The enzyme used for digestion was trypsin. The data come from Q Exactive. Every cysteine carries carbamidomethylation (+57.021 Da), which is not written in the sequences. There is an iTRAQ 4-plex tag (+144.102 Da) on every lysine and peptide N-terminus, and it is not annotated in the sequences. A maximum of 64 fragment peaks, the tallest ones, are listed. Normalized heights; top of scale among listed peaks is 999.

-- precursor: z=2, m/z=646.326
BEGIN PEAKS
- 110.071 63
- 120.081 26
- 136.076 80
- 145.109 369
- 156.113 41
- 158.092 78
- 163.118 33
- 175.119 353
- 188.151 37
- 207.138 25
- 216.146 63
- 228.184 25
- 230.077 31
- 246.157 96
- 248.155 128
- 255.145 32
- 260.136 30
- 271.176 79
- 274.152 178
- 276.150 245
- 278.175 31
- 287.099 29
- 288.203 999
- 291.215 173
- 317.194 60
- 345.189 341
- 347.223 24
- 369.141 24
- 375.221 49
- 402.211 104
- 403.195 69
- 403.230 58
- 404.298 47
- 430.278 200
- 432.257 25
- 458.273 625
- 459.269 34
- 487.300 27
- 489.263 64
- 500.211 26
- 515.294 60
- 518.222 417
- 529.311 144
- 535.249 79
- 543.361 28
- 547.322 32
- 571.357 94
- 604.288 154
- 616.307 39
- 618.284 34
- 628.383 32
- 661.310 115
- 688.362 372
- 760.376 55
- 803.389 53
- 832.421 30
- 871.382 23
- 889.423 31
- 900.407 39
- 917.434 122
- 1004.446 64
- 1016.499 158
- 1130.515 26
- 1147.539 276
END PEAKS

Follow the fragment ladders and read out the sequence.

Precursor m/z = 646.326, charge = 2+, neutral mass = 1290.637 Da.

Series: y; read from: C-terminus; start: water plus a proton (19.018):
y1 175.119: +156.101 = R
y2 288.203: +113.084 = L/I
y3 403.230: +115.027 = D
y? 688.362: +285.132 = perhaps E + R, or V + W (order unknown)
y? 803.389: +115.027 = D
y? 917.434: +114.045 = N
y? 1016.499: +99.065 = V
From the last y ion up to MH+: 275.15 = M with the terminal +144.10

b ions in order from the N-terminus, measured from a proton (1.007):
b1 276.150: +275.143 = M with the terminal +144.10
b2 375.221: +99.071 = V
b3 489.263: +114.042 = N
b4 604.288: +115.025 = D
b5 661.310: +57.022 = G
b6 760.376: +99.066 = V
b7 889.423: +129.047 = E
b8 1004.446: +115.023 = D
Whole peptide (MH+, less water) minus the last b ion: 269.19 = perhaps L/I + R (order unknown)

Peptide match MVNDGVEDLR; calc. mass 1290.636 Da. The steps do not tell L from I, so the letters chosen there are not shown by the ladders.

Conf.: 99%
Marked peaks:
145.109	cleaved tag
158.092	y1-NH3
175.119	y1
230.077	internal-ND
248.155	a1
271.176	y2-NH3
276.150	b1
287.099	internal-NDG
288.203	y2
347.223	a2
375.221	b2
403.230	y3
489.263	b3
604.288	b4
661.310	b5
688.362	y6
760.376	b6
803.389	y7
889.423	b7
900.407	y8-NH3
917.434	y8
1004.446	b8
1016.499	y9